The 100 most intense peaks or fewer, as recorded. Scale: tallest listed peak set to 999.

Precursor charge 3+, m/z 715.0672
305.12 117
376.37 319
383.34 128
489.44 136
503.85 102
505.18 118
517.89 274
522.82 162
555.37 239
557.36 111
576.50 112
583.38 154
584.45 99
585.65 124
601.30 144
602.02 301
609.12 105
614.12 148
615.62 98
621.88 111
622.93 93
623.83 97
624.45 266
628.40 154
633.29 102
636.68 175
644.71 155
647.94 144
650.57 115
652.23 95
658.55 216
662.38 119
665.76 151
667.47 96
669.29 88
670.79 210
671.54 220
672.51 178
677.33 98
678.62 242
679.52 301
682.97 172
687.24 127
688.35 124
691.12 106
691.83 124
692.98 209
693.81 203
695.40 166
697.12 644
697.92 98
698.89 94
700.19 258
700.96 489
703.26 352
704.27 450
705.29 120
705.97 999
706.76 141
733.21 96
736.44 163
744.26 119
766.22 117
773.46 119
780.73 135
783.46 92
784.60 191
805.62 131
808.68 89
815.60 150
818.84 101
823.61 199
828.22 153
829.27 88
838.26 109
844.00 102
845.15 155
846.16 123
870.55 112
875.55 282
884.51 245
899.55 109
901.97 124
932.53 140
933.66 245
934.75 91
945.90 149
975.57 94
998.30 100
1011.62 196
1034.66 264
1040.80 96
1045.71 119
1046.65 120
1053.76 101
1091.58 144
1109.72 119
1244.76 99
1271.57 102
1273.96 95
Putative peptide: [TMT6plex]-FEVTVQTPLYC[Carbamidomethyl]SLK[TMT6plex] (prob. 90%)
Calculated mass: 2142.1801 Da
Error: -0.1 ppm
Matched intensity: 18%
Bonds covered: 8 of 13
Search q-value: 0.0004
Source protein: CD109 antigen (Cd109, Q8R422)
Species: Mus musculus
Fragment assignments:
376.37,y(1)
489.44,y(2)
517.89,b(7)++
555.37,y(7)++
576.50,y(3)
704.27,b(10)++
736.44,y(4)
784.60,b(11)++
805.62,b(5)
828.22,b(12)++
899.55,y(5)
933.66,b(6)
934.75,b(6) M+1
1034.66,b(7)
1109.72,y(7)
1244.76,b(9)

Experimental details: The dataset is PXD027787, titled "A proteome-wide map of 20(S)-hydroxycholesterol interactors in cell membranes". Sample organism: Mus musculus. Sample conditions: strain: NIH3T3; material: cell lysate; extract: biotinylated 20(S)-hydroxycholesterol probe pulldown; method: TMT10plex labelling, real-time search. Proteins were subjected to digestion with trypsin. Fragmentation = CID. Fragment tolerance: 0.5 m/z.